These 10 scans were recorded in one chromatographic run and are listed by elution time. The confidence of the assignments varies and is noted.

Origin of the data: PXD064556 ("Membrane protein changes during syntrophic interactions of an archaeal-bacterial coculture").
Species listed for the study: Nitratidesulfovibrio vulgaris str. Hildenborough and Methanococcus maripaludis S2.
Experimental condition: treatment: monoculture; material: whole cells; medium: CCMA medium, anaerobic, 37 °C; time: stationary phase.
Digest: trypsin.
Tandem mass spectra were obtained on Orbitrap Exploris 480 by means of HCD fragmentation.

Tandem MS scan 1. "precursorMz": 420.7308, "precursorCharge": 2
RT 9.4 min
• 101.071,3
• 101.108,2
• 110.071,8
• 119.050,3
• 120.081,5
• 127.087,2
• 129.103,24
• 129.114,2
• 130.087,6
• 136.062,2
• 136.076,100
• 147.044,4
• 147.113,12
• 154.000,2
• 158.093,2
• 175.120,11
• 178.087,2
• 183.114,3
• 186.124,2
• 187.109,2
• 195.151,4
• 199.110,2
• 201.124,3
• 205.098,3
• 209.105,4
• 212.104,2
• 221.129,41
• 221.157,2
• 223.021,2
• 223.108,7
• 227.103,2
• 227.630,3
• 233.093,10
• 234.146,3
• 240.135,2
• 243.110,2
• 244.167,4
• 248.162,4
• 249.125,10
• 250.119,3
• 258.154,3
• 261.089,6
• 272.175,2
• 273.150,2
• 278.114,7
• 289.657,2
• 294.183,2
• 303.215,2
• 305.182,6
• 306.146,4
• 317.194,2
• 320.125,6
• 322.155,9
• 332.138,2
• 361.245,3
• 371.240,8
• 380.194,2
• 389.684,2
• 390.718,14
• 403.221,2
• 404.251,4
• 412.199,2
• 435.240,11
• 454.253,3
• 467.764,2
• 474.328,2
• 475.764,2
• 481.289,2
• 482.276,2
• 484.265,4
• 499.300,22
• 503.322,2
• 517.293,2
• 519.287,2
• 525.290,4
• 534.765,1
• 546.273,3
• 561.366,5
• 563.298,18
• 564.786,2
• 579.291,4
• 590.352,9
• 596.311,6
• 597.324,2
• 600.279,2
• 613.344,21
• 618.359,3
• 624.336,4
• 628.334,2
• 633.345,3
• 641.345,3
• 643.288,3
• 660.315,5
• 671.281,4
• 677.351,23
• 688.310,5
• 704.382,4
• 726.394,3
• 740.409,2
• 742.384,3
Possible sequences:
#1 YSSVVASK | 95%
Modifications: none | Monoisotopic mass: 839.4389 Da
Assignments:
* 101.11 = imm K
* 129.10 = y1-H2O
* 130.09 = y1-NH3
* 136.08 = imm Y
* 147.11 = y1
* 223.11 = a2
* 233.09 = b2-H2O
* 234.15 = y2
* 305.18 = y3
* 320.13 = b3-H2O
* 404.25 = y4
* 503.32 = y5
* 590.35 = y6

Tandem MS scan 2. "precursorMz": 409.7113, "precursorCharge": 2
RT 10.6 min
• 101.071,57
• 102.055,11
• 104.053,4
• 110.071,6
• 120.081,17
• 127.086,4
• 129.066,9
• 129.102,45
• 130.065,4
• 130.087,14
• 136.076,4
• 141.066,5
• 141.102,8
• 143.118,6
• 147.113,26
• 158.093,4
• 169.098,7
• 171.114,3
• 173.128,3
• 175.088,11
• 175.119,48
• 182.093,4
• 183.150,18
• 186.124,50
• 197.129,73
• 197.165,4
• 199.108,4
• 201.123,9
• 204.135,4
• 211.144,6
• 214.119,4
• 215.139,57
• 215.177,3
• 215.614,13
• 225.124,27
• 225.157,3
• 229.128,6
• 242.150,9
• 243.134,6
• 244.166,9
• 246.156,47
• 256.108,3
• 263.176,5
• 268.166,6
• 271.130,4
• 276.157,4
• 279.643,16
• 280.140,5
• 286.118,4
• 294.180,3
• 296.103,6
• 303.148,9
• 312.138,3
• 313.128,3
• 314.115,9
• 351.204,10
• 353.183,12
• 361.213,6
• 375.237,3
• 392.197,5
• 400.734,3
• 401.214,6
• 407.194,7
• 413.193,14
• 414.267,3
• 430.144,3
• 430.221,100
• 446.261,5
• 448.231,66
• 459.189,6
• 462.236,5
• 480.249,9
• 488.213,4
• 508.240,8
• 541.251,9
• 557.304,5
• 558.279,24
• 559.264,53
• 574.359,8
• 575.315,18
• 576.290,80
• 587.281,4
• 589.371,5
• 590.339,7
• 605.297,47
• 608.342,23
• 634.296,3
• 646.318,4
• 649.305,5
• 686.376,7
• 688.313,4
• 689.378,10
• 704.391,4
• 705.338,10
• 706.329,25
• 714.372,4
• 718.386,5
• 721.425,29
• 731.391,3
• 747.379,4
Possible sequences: unidentified

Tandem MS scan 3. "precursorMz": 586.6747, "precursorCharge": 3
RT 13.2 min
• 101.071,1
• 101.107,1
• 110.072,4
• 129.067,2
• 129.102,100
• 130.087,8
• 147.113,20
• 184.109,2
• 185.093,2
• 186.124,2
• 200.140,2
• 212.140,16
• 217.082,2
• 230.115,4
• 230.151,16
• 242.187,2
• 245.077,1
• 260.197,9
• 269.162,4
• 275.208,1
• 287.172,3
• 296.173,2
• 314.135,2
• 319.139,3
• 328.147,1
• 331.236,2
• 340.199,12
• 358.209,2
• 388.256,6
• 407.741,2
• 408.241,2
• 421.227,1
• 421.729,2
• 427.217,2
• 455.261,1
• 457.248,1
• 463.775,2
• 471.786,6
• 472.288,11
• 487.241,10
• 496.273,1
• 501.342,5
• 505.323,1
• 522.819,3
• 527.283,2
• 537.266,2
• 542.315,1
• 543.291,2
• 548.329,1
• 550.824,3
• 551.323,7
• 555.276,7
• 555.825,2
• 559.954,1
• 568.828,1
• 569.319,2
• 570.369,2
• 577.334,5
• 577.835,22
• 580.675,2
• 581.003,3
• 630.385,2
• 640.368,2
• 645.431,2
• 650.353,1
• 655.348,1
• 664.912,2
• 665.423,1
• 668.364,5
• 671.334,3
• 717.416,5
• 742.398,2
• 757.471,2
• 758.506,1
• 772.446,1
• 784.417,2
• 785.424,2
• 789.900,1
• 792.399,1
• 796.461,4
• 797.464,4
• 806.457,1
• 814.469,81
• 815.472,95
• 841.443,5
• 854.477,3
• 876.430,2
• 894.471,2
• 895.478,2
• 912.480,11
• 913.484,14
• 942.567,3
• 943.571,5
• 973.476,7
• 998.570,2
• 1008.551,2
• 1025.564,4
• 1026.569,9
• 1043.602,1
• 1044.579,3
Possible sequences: unknown
Seems to contain ions of: AGTKPSELGALK [z=2] - b2 129.07, y1 147.11, b3 230.12, y2 260.20, y3 331.24, b4 358.21, y4 388.26, b5 455.26, y5 501.34, y6 630.39, b7 671.33, y7 717.42, b8 784.42, y8 814.47, b9 841.44, b10 912.48, y9 942.57, b11 1025.56

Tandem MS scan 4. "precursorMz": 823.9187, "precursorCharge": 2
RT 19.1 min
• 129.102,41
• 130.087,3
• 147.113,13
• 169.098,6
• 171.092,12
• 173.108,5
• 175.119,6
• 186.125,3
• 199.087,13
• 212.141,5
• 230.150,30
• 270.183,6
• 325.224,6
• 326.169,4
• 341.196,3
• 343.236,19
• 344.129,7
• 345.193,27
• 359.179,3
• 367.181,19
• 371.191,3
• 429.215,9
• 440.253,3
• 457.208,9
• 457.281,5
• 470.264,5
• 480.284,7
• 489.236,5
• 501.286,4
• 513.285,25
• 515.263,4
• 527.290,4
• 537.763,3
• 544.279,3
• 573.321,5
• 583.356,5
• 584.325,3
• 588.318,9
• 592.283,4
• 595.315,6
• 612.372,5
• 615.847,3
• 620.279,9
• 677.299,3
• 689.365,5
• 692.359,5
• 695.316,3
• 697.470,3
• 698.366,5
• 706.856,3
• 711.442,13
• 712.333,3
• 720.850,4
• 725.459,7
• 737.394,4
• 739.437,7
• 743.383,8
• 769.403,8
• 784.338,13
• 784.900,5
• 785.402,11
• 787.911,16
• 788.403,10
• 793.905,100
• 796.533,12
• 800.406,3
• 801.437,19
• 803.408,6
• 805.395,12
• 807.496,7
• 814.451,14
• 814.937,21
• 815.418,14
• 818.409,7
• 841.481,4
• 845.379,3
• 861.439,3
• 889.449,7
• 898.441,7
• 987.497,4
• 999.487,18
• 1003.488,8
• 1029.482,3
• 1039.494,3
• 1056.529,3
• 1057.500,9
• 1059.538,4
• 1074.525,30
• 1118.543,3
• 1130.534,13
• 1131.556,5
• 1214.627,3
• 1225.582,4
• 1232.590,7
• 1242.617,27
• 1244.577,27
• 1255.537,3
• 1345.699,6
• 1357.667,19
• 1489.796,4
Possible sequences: none found

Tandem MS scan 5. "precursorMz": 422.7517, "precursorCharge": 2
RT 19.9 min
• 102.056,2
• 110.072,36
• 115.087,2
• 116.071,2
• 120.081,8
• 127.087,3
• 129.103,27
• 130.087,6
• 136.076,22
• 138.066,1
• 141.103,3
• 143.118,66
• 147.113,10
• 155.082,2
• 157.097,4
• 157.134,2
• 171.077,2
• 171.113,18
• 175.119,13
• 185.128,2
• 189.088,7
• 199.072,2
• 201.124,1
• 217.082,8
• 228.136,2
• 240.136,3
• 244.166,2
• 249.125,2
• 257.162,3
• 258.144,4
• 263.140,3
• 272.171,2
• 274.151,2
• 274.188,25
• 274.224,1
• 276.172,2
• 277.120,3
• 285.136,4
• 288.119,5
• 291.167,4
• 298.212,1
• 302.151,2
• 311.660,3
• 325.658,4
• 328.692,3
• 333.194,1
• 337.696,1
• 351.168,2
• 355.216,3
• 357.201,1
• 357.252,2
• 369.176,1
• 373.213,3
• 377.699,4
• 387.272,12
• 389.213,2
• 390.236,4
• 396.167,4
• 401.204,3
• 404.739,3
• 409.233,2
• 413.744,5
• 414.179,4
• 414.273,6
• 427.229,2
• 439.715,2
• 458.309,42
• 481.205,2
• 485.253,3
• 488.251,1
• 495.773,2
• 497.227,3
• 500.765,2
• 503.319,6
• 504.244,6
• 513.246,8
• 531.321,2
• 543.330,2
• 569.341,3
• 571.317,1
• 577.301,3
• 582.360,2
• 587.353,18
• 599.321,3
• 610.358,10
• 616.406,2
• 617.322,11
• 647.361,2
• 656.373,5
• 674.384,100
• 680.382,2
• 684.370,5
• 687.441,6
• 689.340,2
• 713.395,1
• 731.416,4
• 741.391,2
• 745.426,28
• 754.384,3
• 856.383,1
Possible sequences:
#1 GLSEALVR | 95%
Modifications: none | Monoisotopic mass: 843.4814 Da
Assignments:
* 102.06 = imm E
* 143.12 = a2
* 157.13 = internal AL-CO
* 171.11 = b2
* 175.12 = y1
* 185.13 = internal AL
* 189.09 = internal SE-CO
* 199.07 = internal SE-H2O
* 201.12 = internal LS
* 217.08 = internal SE
* 240.14 = b3-H2O
* 257.16 = y2-NH3
* 258.14 = b3
* 274.19 = y2
* 288.12 = internal SEA
* 328.69 = y6-H2O^2
* 337.70 = y6^2
* 369.18 = b4-H2O
* 387.27 = y3
* 401.20 = internal LSEA
* 413.74 = precursor-H2O^2
* 458.31 = y4
* 569.34 = y5-H2O
* 587.35 = y5
* 656.37 = y6-H2O
* 674.38 = y6
Probably co-isolated: HFEVHLDDVR [z=3] - b2 285.14, y3 389.21, b3 414.18, y4 504.24, b4 513.25, y5 617.32, y6 754.38

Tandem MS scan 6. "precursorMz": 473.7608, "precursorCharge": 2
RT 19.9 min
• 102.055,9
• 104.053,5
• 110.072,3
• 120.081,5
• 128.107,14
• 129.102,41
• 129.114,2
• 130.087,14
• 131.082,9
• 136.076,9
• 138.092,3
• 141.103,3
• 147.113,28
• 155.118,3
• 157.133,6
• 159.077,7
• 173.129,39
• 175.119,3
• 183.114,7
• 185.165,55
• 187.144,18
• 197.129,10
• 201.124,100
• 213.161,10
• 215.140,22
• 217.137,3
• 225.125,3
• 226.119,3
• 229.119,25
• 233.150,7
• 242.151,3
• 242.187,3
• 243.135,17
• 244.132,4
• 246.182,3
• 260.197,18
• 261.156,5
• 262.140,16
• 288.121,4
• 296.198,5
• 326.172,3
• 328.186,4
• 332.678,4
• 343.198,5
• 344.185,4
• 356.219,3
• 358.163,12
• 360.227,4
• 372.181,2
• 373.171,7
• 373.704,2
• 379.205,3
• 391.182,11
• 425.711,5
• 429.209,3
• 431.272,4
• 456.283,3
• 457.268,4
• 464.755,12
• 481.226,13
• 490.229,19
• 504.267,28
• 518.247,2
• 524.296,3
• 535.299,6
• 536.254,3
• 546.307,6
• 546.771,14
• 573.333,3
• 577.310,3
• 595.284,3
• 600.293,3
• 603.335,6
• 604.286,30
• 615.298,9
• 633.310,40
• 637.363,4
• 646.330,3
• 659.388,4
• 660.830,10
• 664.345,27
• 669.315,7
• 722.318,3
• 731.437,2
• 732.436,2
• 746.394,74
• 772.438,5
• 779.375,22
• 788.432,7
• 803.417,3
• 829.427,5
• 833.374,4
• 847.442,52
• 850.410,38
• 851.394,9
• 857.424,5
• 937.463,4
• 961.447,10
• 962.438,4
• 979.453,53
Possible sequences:
#1 VTIELEDK | 99%
Modifications: none | Monoisotopic mass: 945.5019 Da
Assignments:
* 102.06 = imm E
* 129.10 = y1-H2O
* 130.09 = y1-NH3
* 147.11 = y1
* 173.13 = a2
* 183.11 = b2-H2O
* 201.12 = b2
* 244.13 = y2-H2O
* 262.14 = y2
* 296.20 = b3-H2O
* 326.17 = internal TIE-H2O
* 344.19 = internal TIE
* 356.22 = internal IEL
* 358.16 = internal LED
* 373.17 = y3-H2O
* 373.70 = y6^2
* 391.18 = y3
* 457.27 = internal TIEL
* 464.76 = precursor-H2O^2
* 504.27 = y4
* 615.30 = y5-H2O
* 633.31 = y5
* 746.39 = y6
* 829.43 = y7-H2O
* 847.44 = y7

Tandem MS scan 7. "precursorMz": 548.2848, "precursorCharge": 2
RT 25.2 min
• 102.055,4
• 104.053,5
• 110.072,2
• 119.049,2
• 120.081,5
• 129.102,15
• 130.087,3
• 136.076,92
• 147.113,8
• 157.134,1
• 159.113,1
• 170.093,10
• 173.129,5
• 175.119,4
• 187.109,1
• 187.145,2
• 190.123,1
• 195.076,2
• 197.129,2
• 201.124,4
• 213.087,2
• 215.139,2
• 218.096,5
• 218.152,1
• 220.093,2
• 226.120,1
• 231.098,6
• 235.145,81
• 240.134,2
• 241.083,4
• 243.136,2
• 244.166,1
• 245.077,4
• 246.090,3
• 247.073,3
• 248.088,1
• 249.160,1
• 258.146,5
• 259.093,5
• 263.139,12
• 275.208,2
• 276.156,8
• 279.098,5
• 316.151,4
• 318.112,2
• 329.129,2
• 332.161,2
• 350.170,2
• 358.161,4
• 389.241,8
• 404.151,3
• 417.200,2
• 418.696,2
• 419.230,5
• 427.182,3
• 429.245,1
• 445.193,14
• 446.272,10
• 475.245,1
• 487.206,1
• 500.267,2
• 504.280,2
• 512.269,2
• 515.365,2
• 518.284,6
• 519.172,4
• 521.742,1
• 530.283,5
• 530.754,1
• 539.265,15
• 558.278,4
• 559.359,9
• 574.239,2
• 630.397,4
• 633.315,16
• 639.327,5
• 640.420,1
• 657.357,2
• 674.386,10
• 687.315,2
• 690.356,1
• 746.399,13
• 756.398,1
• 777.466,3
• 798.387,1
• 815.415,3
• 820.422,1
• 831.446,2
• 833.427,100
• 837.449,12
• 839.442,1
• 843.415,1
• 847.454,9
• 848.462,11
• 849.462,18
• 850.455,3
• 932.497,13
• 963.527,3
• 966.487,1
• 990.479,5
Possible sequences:
#1 YVSLDEIEK | 98%
Modifications: none | Monoisotopic mass: 1094.5496 Da
Assignments:
* 102.06 = imm E
* 129.10 = y1-H2O
* 130.09 = y1-NH3
* 136.08 = imm Y
* 147.11 = y1
* 159.11 = internal VS-CO
* 173.13 = internal SL-CO
* 187.11 = internal VS
* 201.12 = internal SL
* 215.14 = internal EI-CO
* 235.15 = a2
* 243.14 = internal EI
* 245.08 = internal DE
* 258.15 = y2-H2O
* 263.14 = b2
* 276.16 = y2
* 316.15 = internal SLD
* 332.16 = b3-H2O
* 350.17 = b3
* 358.16 = internal LDE
* 389.24 = y3
* 445.19 = internal SLDE
* 487.21 = internal DEIE
* 500.27 = y4-H2O
* 518.28 = y4
* 633.32 = y5
* 746.40 = y6
* 815.42 = y7-H2O
* 820.42 = b7
* 833.43 = y7
* 932.50 = y8

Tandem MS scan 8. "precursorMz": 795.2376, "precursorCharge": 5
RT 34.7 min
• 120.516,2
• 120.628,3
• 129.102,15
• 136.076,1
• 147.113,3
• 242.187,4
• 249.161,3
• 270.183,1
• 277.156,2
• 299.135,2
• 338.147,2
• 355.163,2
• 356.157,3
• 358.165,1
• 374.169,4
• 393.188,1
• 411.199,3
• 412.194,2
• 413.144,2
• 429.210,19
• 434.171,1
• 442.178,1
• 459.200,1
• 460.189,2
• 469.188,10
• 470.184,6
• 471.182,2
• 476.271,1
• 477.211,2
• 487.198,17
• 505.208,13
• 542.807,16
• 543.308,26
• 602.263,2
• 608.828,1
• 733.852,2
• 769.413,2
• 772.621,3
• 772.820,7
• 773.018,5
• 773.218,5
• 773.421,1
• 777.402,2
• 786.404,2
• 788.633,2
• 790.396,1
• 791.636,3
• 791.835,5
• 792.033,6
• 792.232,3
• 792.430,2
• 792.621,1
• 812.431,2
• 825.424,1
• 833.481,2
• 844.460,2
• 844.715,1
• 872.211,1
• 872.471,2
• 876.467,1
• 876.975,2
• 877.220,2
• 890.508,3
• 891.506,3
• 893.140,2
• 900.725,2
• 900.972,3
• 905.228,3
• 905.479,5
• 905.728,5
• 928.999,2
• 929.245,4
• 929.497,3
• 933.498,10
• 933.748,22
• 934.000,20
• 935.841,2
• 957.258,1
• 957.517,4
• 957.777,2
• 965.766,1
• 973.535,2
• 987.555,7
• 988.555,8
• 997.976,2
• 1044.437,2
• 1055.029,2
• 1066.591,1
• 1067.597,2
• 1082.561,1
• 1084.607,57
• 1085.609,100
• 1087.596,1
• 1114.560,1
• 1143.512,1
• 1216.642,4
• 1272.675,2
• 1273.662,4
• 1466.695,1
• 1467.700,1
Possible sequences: no peptide assigned
Seems to contain ions of: AGSTGMPPGPFLSELK [z=2] - y1 147.11, b5 374.17, y4 476.27, b6 505.21, b7 602.26, y7 833.48, y9 987.56, y10 1084.61

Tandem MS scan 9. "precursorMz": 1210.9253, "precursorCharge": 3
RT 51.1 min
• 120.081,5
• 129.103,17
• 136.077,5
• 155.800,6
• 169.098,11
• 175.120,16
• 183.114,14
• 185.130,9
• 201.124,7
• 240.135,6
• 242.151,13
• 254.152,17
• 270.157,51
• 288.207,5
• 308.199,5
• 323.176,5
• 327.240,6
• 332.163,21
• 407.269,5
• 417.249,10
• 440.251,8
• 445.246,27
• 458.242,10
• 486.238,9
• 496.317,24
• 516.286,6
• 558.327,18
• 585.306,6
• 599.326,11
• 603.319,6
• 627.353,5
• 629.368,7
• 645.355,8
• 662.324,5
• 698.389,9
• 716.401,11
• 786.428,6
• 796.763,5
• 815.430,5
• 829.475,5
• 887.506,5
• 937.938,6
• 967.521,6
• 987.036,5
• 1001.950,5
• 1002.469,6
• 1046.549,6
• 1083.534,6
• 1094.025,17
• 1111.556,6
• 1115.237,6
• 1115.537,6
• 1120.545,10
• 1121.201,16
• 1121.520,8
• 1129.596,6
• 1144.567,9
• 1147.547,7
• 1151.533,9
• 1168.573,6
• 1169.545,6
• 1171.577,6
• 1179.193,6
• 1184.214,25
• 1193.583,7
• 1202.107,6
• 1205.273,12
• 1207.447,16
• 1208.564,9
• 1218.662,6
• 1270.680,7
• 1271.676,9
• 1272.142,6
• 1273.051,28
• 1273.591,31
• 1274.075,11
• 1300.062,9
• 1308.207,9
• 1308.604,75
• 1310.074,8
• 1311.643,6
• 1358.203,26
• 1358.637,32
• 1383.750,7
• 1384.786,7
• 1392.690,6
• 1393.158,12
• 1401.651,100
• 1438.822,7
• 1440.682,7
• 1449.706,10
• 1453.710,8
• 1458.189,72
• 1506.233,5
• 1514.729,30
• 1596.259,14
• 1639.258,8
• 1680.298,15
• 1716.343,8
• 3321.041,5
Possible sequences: no confident match

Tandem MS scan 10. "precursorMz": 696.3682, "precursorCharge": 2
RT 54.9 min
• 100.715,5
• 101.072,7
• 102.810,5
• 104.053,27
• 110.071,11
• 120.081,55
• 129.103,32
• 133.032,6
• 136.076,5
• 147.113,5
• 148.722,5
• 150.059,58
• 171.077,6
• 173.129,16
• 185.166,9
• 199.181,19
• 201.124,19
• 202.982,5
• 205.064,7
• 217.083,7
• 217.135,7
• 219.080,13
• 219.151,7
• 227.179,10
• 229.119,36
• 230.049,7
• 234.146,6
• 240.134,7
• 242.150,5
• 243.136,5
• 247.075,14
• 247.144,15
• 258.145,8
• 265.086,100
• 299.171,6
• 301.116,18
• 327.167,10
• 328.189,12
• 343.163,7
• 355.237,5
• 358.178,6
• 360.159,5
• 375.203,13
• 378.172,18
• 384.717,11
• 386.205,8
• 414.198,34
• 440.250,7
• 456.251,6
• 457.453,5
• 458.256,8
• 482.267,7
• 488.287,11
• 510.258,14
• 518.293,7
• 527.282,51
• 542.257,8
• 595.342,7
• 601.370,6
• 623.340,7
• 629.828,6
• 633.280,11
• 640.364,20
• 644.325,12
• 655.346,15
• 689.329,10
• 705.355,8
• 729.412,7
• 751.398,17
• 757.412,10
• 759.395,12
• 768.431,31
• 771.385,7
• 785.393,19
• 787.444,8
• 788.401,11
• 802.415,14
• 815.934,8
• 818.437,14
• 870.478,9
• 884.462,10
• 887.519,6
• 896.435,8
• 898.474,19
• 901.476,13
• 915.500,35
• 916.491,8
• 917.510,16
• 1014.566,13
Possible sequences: no confident match